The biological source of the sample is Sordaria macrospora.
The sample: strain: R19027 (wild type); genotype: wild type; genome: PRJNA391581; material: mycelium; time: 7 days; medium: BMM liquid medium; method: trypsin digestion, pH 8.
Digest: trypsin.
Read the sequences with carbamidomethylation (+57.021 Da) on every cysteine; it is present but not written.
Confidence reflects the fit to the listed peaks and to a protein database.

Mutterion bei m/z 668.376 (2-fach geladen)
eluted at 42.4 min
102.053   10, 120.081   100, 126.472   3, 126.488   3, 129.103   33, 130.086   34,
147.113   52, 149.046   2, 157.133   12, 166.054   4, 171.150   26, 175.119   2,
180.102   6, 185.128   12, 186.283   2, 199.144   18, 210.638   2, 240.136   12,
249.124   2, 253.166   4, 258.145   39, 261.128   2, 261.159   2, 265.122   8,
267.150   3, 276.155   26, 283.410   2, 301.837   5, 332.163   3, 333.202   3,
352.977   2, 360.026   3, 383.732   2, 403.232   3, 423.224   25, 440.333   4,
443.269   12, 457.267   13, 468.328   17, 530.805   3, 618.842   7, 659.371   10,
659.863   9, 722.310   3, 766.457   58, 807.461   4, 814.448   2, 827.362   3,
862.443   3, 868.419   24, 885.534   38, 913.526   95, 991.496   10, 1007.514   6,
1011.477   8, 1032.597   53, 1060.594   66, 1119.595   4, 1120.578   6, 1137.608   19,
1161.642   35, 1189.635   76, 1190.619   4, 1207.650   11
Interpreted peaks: 120.081 = immonium F | 129.103 = y(1)-H2O | 130.086 = y(1)-NH3 | 147.113 = y(1) | 171.150 = a(2) | 199.144 = b(2) | 258.145 = y(2)-H2O | 276.155 = y(2) | 383.732 = b(7)(2+) | 423.224 = y(3) | 440.333 = a(4) | 457.267 = b(8)(2+) | 468.328 = b(4) | 530.805 = b(9)(2+) | 618.842 = y(10)(2+) | 659.371 = parent-H2O(2+) | 659.863 = parent-NH3(2+) | 722.310 = int. PSNFFE | 766.457 = b(7) | 868.419 = y(7) | 885.534 = a(8) | 913.526 = b(8) | 1032.597 = a(9) | 1060.594 = b(9) | 1119.595 = y(9)-H2O | 1120.578 = y(9)-NH3 | 1137.608 = y(9) | 1161.642 = a(10) | 1189.635 = b(10)
Sequence: VVLRPSNFFEK
Probability correct: 0.99
Mods: none
Chemical formula: C63H98N16O16
Calculated mass: 1334.7347 Da
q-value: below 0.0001
Species: Sordaria macrospora
Residues whose order the peaks leave open: L3-R4, P5-N7